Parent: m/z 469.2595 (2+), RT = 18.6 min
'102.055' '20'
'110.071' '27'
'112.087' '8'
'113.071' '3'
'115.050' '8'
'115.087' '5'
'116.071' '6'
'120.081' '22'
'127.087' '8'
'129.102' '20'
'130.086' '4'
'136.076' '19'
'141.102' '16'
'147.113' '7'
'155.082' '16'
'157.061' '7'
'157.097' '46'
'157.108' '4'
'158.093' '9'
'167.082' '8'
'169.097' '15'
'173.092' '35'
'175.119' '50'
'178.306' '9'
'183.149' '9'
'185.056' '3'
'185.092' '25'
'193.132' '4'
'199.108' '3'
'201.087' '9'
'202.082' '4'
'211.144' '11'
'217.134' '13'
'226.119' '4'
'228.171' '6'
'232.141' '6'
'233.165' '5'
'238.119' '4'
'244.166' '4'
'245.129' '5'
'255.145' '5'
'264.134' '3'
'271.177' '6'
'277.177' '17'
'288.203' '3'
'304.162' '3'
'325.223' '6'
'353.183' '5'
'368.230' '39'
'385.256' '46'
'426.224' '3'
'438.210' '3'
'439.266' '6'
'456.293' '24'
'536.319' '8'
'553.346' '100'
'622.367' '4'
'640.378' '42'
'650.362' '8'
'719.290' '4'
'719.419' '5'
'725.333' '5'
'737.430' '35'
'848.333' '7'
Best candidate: AEPSPAPLR
Confidence in the match: 99%
Modifications: none | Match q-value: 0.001 | Organism: Scylla paramamosain | Measured neutral mass: 936.504 Da | Stretches of unproven order: A1-E2
Labelled peaks:
m/z 102.06: Imm-E
m/z 112.09: Imm-R-NH3
m/z 141.10: internal-PA-CO
m/z 157.10: internal-PS-CO
m/z 157.11: y1-H2O
m/z 158.09: y1-NH3
m/z 167.08: internal-PS-H2O
m/z 169.10: internal-PA
m/z 173.09: a2
m/z 175.12: y1
m/z 183.15: internal-PL-CO
m/z 185.09: internal-PS
m/z 201.09: b2
m/z 211.14: internal-PL
m/z 271.18: y2-NH3
m/z 277.18: y5 2+
m/z 288.20: y2
m/z 353.18: internal-PSPA
m/z 368.23: y3-NH3
m/z 385.26: y3
m/z 439.27: y4-NH3
m/z 456.29: y4
m/z 536.32: y5-NH3
m/z 553.35: y5
m/z 622.37: y6-H2O
m/z 640.38: y6
m/z 719.42: y7-H2O
m/z 737.43: y7

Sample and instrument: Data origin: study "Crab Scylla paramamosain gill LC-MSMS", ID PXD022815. Sample: Scylla paramamosain. Digestion enzyme: trypsin. Instrument = Orbitrap Fusion Lumos; fragmentation = HCD.